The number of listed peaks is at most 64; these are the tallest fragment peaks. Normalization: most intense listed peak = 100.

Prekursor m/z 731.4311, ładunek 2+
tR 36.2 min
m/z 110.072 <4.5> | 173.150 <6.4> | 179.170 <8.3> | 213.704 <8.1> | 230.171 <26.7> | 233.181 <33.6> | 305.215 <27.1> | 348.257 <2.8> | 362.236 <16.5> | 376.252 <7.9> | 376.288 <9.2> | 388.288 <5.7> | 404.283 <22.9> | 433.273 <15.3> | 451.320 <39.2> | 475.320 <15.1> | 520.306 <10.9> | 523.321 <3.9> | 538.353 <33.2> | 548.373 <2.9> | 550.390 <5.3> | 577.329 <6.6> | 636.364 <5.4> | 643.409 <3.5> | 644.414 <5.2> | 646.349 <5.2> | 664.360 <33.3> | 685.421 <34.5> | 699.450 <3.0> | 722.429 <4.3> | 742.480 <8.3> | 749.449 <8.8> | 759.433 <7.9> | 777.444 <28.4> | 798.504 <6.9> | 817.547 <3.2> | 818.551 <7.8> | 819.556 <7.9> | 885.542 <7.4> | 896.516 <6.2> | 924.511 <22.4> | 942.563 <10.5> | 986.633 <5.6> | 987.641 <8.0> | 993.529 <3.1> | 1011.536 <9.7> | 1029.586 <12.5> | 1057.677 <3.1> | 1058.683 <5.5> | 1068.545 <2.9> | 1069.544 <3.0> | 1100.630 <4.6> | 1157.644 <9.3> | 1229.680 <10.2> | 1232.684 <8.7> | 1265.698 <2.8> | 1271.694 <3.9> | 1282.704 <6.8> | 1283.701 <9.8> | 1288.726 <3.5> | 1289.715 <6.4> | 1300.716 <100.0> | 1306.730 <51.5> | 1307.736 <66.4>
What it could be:
* (+304.21)-GASGSIFSK(+304.21) [0.99]
Theoretical neutral mass: 1460.8484 Da | Intensity explained: 41% | Bond coverage: 8 of 8 | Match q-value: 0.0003 | Taxon: Homo sapiens | Precursor neutral mass: 1460.848 Da | Stretches of unproven order: none
Matched peaks:
451.320: y1 +K(+304.21)
538.353: y2 +S
685.421: y3 +F
798.504: y4 +I
885.542: y5 +S
942.563: y6 +G
1029.586: y7 +S
1100.630: y8 +A
362.236: b1 +(+304.21)-G
433.273: b2 +A
520.306: b3 +S
577.329: b4 +G
664.360: b5 +S
777.444: b6 +I
924.511: b7 +F
1011.536: b8 +S
646.349: b5-H2O
759.433: b6-H2O
993.529: b8-H2O
636.364: a5
749.449: a6
896.516: a7
722.429: prec-H2O++
305.215: tag ion

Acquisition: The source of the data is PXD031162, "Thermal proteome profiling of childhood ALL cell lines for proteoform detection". Sampled organism(s): Homo sapiens. Cells heated 3 min at 8 temperatures (41–63 °C), freeze-thaw lysis, soluble fraction digested with Lys-C/trypsin, TMTpro 16-plex labeled (two cell lines per set), HiRIEF fractionation (pI 3-10), nanoLC C18 on Q Exactive HF, DDA top5 HCD. The sample: material: cells; health: childhood B cell precursor acute lymphoblastic leukemia; extract: soluble protein after heat treatment; fraction: 57. Digestion: trypsin. Recorded with HCD fragmentation (instrument: Q Exactive HF).